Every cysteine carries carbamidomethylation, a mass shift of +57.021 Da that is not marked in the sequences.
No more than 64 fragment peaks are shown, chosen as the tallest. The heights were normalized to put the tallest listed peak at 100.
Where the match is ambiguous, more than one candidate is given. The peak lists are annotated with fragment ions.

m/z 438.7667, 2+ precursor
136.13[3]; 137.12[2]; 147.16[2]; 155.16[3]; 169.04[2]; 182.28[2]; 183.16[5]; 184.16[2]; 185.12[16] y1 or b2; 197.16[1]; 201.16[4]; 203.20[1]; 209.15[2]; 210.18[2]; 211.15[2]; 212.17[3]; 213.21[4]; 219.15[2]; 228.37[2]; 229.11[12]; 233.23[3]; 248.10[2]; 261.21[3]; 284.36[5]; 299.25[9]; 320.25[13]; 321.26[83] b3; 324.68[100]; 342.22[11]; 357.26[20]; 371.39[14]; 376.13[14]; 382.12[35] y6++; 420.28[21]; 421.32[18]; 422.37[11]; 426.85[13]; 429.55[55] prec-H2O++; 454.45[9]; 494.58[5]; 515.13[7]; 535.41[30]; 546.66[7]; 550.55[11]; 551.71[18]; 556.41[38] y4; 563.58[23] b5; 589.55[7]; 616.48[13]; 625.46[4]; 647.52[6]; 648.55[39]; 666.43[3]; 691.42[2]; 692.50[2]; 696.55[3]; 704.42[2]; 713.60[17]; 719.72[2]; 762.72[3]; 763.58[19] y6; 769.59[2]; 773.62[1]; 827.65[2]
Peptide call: LAK(+8.01)ELER(+10.01)
Estimated probability: 95%
Close rivals: none
PTMs: a heavy SILAC label on K3 and a heavy SILAC label on R7; Chemical formula: C25[13C]12H67N5[15N]6O12; Calculated monoisotopic mass: 875.5195 Da; Matched intensity: 34%; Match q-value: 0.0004; Organism: Staphylococcus aureus; Measured neutral mass: 875.519 Da; Stretches of unproven order: A2-K3, E4-L5, E6-R7

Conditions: Taxonomy: Staphylococcus aureus subsp. aureus str. Newman. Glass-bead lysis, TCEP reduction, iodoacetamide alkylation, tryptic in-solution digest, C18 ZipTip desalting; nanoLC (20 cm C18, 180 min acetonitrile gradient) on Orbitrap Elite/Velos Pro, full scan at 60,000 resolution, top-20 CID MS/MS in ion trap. Conditions of this sample: strain: Newman; material: cells; medium: chemically defined medium without methionine; treatment: methionine addition after methionine deprivation; dose: 10 mM methionine. Protein digestion was performed with trypsin. Fragment masses are of low resolution, good to about 0.5 m/z.